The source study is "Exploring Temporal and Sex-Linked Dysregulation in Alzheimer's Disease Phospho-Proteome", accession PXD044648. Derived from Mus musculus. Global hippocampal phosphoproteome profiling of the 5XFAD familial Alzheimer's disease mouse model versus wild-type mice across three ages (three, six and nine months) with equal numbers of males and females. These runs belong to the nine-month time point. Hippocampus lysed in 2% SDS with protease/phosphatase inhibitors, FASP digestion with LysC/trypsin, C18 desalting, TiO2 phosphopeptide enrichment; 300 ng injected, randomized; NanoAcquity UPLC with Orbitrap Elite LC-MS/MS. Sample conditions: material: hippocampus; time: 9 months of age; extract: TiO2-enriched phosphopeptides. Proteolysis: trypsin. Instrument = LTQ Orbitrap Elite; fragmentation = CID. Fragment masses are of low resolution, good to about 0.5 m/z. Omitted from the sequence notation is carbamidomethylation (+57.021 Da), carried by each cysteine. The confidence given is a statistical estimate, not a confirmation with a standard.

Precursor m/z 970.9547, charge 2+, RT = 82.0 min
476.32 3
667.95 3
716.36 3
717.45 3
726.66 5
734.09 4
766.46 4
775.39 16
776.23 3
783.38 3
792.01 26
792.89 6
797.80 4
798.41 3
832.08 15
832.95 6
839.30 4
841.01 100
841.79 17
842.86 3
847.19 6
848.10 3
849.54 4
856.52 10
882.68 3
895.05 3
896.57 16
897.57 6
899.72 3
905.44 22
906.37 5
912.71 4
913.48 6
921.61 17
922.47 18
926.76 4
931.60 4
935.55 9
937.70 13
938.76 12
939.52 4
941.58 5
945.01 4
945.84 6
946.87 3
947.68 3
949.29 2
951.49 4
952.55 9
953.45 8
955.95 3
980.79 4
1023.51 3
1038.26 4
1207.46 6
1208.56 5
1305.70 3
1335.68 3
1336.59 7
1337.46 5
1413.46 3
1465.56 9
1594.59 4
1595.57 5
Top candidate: FIPGLNRS[+79.9663]LEEEESQL 99%
Mods: phosphorylation on S8; Error: +1.0 ppm; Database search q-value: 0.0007; Organism: Mus musculus; Observed mass: 1939.895 Da; Order not shown by the fragments: F1-I2, P3-L5, N6-R7, S8-E10, S14-Q15
Fragment matches: 841.01 -> y14 2+, 905.44 -> b15 2+, 856.52 -> b15-H3PO4 2+, 1465.56 -> b12, 1336.59 -> b11, 1207.46 -> b10, 1337.46 -> b11 iso1, 1208.56 -> b10 iso1, 1594.59 -> b13, 734.09 -> y6, 1413.46 -> y11, 476.32 -> y4, 798.41 -> b7, 716.36 -> y6-H2O